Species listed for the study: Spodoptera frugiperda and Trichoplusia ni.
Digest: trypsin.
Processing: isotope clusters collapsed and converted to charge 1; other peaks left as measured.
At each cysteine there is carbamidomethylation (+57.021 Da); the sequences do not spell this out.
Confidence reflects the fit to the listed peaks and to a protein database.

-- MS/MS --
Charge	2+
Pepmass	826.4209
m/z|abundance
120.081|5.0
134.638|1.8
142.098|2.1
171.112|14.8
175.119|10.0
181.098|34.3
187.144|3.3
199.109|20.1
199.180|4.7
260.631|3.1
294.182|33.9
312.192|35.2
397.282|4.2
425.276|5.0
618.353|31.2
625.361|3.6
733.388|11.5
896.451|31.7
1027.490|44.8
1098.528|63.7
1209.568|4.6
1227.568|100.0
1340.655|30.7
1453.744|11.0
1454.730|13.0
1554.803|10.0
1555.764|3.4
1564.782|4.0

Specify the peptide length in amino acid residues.
Length: 15 residues.

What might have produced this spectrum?
1) PTLIEAMYDSSVAVR, high

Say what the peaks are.
a2	171.112
y1	175.119
b2-H2O	181.098
b2	199.109
b3-H2O	294.182
b3	312.192
a4	397.282
b4	425.276
y6	618.353
b6	625.361
y7	733.388
y8	896.451
y9	1027.490
y10	1098.528
y11-H2O	1209.568
y11	1227.568
y12	1340.655
y13	1453.744
y14	1554.803

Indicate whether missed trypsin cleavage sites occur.
Missed cleavages: none.